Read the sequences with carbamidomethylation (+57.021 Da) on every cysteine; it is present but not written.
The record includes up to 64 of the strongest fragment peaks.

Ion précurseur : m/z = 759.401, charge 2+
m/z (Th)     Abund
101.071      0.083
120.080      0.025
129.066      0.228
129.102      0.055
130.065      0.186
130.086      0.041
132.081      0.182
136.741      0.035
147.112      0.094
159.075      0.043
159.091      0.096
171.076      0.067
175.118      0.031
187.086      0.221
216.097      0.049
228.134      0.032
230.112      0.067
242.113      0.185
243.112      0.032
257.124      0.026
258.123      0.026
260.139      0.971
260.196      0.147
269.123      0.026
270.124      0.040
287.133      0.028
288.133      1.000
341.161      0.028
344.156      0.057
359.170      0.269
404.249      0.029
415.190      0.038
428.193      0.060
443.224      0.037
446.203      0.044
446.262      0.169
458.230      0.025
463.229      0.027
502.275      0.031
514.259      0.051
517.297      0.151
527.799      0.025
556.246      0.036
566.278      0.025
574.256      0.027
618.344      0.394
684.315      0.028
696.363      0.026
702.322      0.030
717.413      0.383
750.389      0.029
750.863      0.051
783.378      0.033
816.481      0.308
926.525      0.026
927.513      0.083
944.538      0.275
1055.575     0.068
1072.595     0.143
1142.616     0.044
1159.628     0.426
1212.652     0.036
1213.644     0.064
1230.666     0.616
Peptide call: TWASQQVVTAGELK
Probability correct: 0.99
Modified residues: none
Molecular formula: C67H108N18O22
Calculated monoisotopic mass: 1516.7886 Da
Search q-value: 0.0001
From protein: VWFA domain-containing protein (MARPO_0130s0041, A0A2R6W8B6)
Residues: 910-923
Species: Marchantia polymorpha
Precursor neutral mass: 1516.787 Da
Residues the ladder does not order: T1-W2, G11-E12
Fragment ions: 101.07: imm Q, 129.07: int(AG), 129.10: y1-H2O, 130.09: y1-NH3, 147.11: y1, 159.08: int(AS), 159.09: imm W, 216.10: int(SQ), 228.13: int(QV), 230.11: int(TAG), 257.12: int(QQ), 258.12: int(WA), 260.14: a2, 260.20: y2, 269.12: int(ASQ-H2O), 270.12: b2-H2O, 287.13: int(ASQ), 288.13: b2, 341.16: b3-H2O, 344.16: int(SQQ), 359.17: b3, 415.19: int(ASQQ), 428.19: b4-H2O, 443.22: int(SQQV), 446.20: b4, 446.26: y4, 517.30: y5, 527.80: y10-H2O^2+, 556.25: b5-H2O, 574.26: b5, 618.34: y6, 684.32: b6-H2O, 702.32: b6, 717.41: y7, 750.39: precursor-H2O^2+, 783.38: b7-H2O, 816.48: y8, 926.53: y9-H2O, 927.51: y9-NH3, 944.54: y9, 1055.58: y10-NH3, 1072.60: y10, 1159.63: y11, 1212.65: y12-H2O, 1213.64: y12-NH3, 1230.67: y12

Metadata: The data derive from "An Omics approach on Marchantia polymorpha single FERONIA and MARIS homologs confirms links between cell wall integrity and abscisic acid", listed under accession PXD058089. The specimen is from Marchantia polymorpha. The sample: run type: fraction series; material: thallus with rhizoids; pooled conditions: Tak-1, Tak-2, Mpfer-1, Mpmri-1; extract: strong cation exchange fractionation; fraction: SCX fraction 7. Proteins were digested with trypsin. Data were collected with HCD fragmentation on Q Exactive Plus.